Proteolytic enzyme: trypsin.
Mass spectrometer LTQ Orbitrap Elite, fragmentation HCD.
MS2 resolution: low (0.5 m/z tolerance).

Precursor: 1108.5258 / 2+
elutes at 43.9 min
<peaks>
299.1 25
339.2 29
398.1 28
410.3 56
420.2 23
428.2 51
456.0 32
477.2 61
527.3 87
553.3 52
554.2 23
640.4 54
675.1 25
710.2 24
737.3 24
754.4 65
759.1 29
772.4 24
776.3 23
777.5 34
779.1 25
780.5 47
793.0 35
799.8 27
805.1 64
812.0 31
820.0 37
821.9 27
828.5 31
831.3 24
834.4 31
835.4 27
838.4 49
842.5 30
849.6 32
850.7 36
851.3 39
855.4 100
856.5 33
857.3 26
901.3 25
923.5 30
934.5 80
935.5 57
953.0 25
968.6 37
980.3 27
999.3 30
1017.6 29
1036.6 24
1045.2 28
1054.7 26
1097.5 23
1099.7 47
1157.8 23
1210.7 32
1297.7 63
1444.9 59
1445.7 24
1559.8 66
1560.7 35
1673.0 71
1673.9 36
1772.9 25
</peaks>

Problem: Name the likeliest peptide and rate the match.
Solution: QGSTAVLDFSNQITNYGGSEK (near certain)

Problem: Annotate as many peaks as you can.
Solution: y4 at 420.2 | y5 at 477.2 | b6-NH3 at 527.3 | y6 at 640.4 | y7 at 754.4 | b8 at 772.4 | y14²⁺ at 780.5 | y8 at 855.4 | y8 iso1 at 856.5 | y9 at 968.6 | prec-H2O²⁺ at 1099.7 | y11 at 1210.7 | y12 at 1297.7 | y13 at 1444.9 | y14 at 1559.8 | y14 iso1 at 1560.7 | y15 at 1673.0 | y15 iso1 at 1673.9

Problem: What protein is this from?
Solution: GerMN domain-containing protein (Ccel_1351, B8I1A7, Ruminiclostridium cellulolyticum), residues 323 to 343.